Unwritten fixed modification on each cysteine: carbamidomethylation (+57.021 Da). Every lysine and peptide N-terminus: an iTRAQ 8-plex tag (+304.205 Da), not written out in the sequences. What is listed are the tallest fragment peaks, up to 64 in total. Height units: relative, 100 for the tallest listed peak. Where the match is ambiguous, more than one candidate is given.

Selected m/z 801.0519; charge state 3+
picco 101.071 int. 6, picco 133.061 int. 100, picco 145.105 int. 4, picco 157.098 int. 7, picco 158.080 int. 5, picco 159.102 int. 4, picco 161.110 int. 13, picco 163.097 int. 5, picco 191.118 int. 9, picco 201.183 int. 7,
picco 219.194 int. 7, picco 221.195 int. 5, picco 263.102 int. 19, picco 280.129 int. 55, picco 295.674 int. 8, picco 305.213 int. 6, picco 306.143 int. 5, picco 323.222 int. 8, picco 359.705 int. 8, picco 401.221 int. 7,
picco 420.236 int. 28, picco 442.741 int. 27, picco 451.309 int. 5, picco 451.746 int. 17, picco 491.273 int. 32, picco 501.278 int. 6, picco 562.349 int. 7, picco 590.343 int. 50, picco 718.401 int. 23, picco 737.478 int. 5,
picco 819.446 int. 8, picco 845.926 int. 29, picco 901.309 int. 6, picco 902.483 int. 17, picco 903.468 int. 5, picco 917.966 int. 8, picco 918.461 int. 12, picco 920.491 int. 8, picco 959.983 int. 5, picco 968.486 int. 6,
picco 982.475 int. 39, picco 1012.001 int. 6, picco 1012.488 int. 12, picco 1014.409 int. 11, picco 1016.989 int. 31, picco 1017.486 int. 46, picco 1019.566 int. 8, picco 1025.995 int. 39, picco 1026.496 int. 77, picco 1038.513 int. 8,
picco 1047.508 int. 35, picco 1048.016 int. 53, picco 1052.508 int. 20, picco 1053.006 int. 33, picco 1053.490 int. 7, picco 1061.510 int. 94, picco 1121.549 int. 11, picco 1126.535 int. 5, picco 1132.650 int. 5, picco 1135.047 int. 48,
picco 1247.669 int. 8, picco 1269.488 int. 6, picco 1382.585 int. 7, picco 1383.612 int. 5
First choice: DAVQTTVIDDRGDGSESAFN
Certainty: near certain, 99%
Calculated mass: 2400.1348 Da | Intensity explained: 73% | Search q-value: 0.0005 | Protein's organism: Phaeodactylum tricornutum | Observed mass: 2400.134 Da | Order taken from the database: D10-D13, G14-S15
Fragment matches: y1 at 133.061, y2 at 280.129, y12 at 1269.488, y13 at 1382.585, b1 at 420.236, b2 at 491.273, b3 at 590.343, b4 at 718.401, b5 at 819.446, b6 at 920.491, b7 at 1019.566, b8 at 1132.650, b9 at 1247.669, b13²⁺ at 845.926, b15²⁺ at 917.966, b16²⁺ at 982.475, b17²⁺ at 1025.995, b18²⁺ at 1061.510, b19²⁺ at 1135.047, y2-NH3 at 263.102, b6-H2O at 902.483, b6-NH3 at 903.468, b17-H2O²⁺ at 1016.989, b17-NH3²⁺ at 1017.486, b18-H2O²⁺ at 1052.508, b18-NH3²⁺ at 1053.006, b19-NH3²⁺ at 1126.535, a3 at 562.349, internal SAF at 306.143, imm Q at 101.071, cleaved tag at 305.213, b15²⁺ iso1 at 918.461, b17²⁺ iso1 at 1026.496

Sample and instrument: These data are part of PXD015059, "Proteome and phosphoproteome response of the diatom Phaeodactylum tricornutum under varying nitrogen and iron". The sample was prepared from Phaeodactylum tricornutum. Experimental condition: material: cells. Protein cleavage by trypsin. Measurements were performed with LTQ Orbitrap Velos as the instrument.